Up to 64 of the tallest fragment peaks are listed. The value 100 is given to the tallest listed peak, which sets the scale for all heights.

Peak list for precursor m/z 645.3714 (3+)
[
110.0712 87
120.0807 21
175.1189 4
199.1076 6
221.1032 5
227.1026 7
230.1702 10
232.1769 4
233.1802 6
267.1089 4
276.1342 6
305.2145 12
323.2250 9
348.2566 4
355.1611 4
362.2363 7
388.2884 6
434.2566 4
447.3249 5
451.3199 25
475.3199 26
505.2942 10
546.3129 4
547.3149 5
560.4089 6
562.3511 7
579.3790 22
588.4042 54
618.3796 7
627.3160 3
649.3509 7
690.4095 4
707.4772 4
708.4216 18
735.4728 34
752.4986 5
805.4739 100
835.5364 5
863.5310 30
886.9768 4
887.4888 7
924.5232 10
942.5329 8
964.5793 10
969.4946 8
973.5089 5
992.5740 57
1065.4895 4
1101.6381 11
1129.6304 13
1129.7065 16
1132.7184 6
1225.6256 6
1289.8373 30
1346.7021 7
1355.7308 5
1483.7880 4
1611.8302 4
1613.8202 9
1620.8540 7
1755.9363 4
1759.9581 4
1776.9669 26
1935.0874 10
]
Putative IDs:
1. (+304.21)-GLIFQEHPEQK(+304.21) (0.99)
Modifications: a TMTpro tag on the N-terminus and a TMTpro tag on K11
Precursor mass error: +0.3 ppm
Share of listed intensity explained: 72%
Bonds covered: 10 of 10
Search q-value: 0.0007
Protein: Erythrocyte membrane protein band 4.1-like 2 (Epb41l2, A0A0G2K162)
Position in protein: 255-265
Taxon: Rattus norvegicus
Precursor neutral mass: 1933.092 Da
Termini: one end was not made by the enzyme
Explained peaks:
[
110.0712 87 "imm H"
120.0807 21 "imm F"
175.1189 4 "n/a"
199.1076 6 "internal PE-CO"
221.1032 5 "n/a"
227.1026 7 "internal PE"
230.1702 10 "n/a"
232.1769 4 "n/a"
233.1802 6 "n/a"
267.1089 4 "internal EH"
276.1342 6 "internal FQ"
305.2145 12 "tag ion"
323.2250 9 "n/a"
348.2566 4 "n/a"
355.1611 4 "internal PEQ"
362.2363 7 "b_1"
388.2884 6 "n/a"
434.2566 4 "n/a"
447.3249 5 "a_2"
451.3199 25 "y_1"
475.3199 26 "b_2"
505.2942 10 "n/a"
546.3129 4 "n/a"
547.3149 5 "n/a"
560.4089 6 "a_3"
562.3511 7 "y_2-NH3"
579.3790 22 "y_2"
588.4042 54 "b_3"
618.3796 7 "n/a"
627.3160 3 "n/a"
649.3509 7 "n/a"
690.4095 4 "y_3-H2O"
707.4772 4 "a_4"
708.4216 18 "y_3"
735.4728 34 "b_4"
752.4986 5 "n/a"
805.4739 100 "y_4"
835.5364 5 "a_5"
863.5310 30 "b_5"
886.9768 4 "n/a"
887.4888 7 "n/a"
924.5232 10 "y_5-H2O"
942.5329 8 "y_5"
964.5793 10 "a_6"
969.4946 8 "n/a"
973.5089 5 "n/a"
992.5740 57 "b_6"
1065.4895 4 "n/a"
1101.6381 11 "a_7"
1129.6304 13 "b_7"
1129.7065 16 "n/a"
1132.7184 6 "n/a"
1225.6256 6 "n/a"
1289.8373 30 "n/a"
1346.7021 7 "y_8"
1355.7308 5 "b_9"
1483.7880 4 "b_10"
1611.8302 4 "n/a"
1613.8202 9 "n/a"
1620.8540 7 "n/a"
1755.9363 4 "n/a"
1759.9581 4 "n/a"
1776.9669 26 "n/a"
1935.0874 10 "n/a"
]

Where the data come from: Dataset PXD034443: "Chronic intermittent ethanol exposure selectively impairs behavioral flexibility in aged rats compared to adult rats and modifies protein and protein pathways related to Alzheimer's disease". Sample species: Rattus norvegicus. Conditions of this sample: material: hippocampus; time: aged (70 weeks old at start); tmt mix: ethanol gavage and water gavage rats; fraction: 6. Digestion was done with trypsin. Instrument used: Q Exactive HF.